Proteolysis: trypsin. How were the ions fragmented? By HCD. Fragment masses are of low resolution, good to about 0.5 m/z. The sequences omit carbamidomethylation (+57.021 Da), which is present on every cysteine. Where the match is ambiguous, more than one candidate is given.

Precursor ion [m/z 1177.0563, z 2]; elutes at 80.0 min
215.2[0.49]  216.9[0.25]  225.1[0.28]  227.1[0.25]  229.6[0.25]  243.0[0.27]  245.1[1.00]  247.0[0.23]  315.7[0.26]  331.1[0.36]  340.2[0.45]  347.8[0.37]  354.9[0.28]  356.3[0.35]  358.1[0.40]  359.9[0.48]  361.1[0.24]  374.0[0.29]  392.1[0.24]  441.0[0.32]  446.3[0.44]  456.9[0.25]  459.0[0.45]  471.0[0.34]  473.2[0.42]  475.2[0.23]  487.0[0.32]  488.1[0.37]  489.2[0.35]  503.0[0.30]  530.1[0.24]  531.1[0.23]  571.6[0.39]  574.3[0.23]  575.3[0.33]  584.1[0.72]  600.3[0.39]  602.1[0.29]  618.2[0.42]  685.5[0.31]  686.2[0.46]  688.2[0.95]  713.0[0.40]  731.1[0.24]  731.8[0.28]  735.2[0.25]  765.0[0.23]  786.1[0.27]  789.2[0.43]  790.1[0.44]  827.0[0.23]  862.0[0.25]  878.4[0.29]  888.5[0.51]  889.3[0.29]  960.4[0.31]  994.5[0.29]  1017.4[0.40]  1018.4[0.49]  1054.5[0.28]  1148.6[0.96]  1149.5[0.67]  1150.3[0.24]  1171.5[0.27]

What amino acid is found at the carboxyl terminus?
Lysine [K].

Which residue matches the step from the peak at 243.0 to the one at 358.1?
Gap 115.1: aspartate (D), residue mass 115.0.

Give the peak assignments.
  331.1 y3 +ALK
  446.3 y4 +D
  575.3 y5 +E
  688.2 y6 +L
  789.2 y7 +T
  888.5 y8 +V
  1017.4 y9 +E
  1148.6 y10 +M
  243.0 b2 +EL
  358.1 b3 +D
  487.0 b4 +E
  602.1 b5 +D
  731.1 b6 +E
  878.4 b7 +F
  225.1 b2-18
  584.1 b5-18
  215.2 a2
  889.3 y8+i
  1149.5 y10+i

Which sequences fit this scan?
{"ELDEDEFVEVMEVTLEDALK": "high, 99%"}

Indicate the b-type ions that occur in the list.
b2, b3, b4, b5, b6 and b7.

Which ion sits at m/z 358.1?
It is b3 at m/z 358.1: the first 3 residues (ELD), charge 1+.